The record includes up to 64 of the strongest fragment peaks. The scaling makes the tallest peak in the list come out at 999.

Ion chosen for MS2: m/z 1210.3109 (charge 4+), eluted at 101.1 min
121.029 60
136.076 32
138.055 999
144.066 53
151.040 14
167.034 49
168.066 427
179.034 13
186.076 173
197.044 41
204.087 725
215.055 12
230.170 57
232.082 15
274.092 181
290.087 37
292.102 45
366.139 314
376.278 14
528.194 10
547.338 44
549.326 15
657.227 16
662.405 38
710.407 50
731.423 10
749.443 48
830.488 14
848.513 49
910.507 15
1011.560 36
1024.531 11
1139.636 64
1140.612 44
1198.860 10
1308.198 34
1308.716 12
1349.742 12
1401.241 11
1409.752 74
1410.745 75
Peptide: not identified
Precursor neutral mass: 4837.214 Da

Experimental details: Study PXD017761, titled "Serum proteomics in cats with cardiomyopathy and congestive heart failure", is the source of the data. Sample origin: Felis catus. Sample details: material: serum. Proteolysis: trypsin. The spectra were recorded on Q Exactive.